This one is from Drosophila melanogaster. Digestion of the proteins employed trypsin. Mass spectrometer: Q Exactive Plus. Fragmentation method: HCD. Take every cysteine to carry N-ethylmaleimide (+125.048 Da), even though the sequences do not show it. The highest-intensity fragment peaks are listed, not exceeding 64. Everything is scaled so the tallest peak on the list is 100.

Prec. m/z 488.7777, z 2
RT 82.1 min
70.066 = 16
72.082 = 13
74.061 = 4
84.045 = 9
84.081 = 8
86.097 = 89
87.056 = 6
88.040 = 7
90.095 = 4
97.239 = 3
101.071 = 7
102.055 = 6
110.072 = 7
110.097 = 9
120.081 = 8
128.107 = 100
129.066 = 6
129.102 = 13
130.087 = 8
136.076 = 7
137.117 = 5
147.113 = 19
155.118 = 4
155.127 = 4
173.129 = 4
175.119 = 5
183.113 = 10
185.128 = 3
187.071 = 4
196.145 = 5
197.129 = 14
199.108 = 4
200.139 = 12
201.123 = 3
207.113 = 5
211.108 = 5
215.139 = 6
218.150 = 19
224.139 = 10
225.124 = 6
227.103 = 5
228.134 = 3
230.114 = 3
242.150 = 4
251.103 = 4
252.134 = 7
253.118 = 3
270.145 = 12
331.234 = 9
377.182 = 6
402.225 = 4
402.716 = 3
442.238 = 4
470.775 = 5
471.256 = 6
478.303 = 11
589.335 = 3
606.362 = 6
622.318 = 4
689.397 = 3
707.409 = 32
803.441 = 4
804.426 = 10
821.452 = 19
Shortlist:
1. [+42.0106]-LNTQFLAK: 0.80
Observed mass: 975.541 Da
Annotated peaks:
70.066 = 16 (?)
72.082 = 13 (?)
74.061 = 4 (Imm-T)
84.045 = 9 (Imm-Q-NH3)
84.081 = 8 (Imm-K-NH3)
86.097 = 89 (Imm-L/I)
87.056 = 6 (Imm-N)
88.040 = 7 (?)
90.095 = 4 (?)
97.239 = 3 (?)
101.071 = 7 (Imm-Q)
102.055 = 6 (?)
110.072 = 7 (?)
110.097 = 9 (?)
120.081 = 8 (Imm-F)
128.107 = 100 (a_1)
129.066 = 6 (?)
129.102 = 13 (y_1-H2O)
130.087 = 8 (y_1-NH3)
136.076 = 7 (?)
137.117 = 5 (?)
147.113 = 19 (y_1)
155.118 = 4 (?)
155.127 = 4 (?)
173.129 = 4 (?)
175.119 = 5 (?)
183.113 = 10 (?)
185.128 = 3 (internal LA)
187.071 = 4 (?)
196.145 = 5 (?)
197.129 = 14 (?)
199.108 = 4 (?)
200.139 = 12 (y_2-H2O)
201.123 = 3 (y_2-NH3)
207.113 = 5 (?)
211.108 = 5 (?)
215.139 = 6 (?)
218.150 = 19 (y_2)
224.139 = 10 (?)
225.124 = 6 (?)
227.103 = 5 (?)
228.134 = 3 (?)
230.114 = 3 (internal TQ)
242.150 = 4 (a_2)
251.103 = 4 (?)
252.134 = 7 (b_2-H2O)
253.118 = 3 (b_2-NH3)
270.145 = 12 (b_2)
331.234 = 9 (y_3)
377.182 = 6 (internal TQF)
402.225 = 4 (y_7-H2O++)
402.716 = 3 (y_7-NH3++)
442.238 = 4 (?)
470.775 = 5 (?)
471.256 = 6 (?)
478.303 = 11 (y_4)
589.335 = 3 (y_5-NH3)
606.362 = 6 (y_5)
622.318 = 4 (?)
689.397 = 3 (y_6-H2O)
707.409 = 32 (y_6)
803.441 = 4 (y_7-H2O)
804.426 = 10 (y_7-NH3)
821.452 = 19 (y_7)